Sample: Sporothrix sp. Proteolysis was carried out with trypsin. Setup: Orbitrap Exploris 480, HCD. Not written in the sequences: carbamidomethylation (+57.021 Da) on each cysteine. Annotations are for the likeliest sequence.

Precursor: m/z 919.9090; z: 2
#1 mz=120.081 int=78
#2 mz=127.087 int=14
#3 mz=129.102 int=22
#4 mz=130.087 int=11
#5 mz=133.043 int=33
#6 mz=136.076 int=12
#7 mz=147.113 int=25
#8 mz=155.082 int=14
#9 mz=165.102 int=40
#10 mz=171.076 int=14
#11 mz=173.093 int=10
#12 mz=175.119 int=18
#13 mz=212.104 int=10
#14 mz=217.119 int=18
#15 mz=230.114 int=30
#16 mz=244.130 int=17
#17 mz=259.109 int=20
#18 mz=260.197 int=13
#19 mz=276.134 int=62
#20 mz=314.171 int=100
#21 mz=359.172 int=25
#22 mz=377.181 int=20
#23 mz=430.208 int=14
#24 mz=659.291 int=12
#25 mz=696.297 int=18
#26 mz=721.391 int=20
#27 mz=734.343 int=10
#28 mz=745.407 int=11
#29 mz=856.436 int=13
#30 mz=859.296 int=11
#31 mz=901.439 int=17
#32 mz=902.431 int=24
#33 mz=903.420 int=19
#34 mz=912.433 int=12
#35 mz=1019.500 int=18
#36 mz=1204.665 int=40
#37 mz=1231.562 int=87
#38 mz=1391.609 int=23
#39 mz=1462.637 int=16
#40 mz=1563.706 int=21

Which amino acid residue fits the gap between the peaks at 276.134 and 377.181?
The gap is 101.047, which matches threonine (T), residue mass 101.048.

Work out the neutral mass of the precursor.
Neutral mass: 1837.803 Da; formula: (m/z − 1.00728) × 2.

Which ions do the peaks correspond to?
y11+ = 1231.56 | F immonium = 120.08 | b2+ = 276.13 | C(cam) immonium = 133.04 | int. QT = 230.11 | b3-H2O+ = 359.17 | y1+ = 147.11 | y12+ = 1391.61 | y1-H2O+ = 129.10 | y14+ = 1563.71 | b3+ = 377.18 | b2-NH3+ = 259.11 | y9+ = 1019.50 | y12++ = 696.30 | y13+ = 1462.64 | int. TA-H2O = 155.08 | b4-H2O+ = 430.21 | y2+ = 260.20 | y1-NH3+ = 130.09 | y7+ = 745.41 | int. QT-H2O = 212.10 | int. TA = 173.09

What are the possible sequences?
FQTACPDCNGEGEIIK
Confidence: 0.99
Could also be: none in contention

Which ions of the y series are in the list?
y1, y2, y7, y9, y11, y12, y13 and y14.

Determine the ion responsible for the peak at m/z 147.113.
m/z 147.113 corresponds to y1+, i.e. the last residue (K), charge 1+.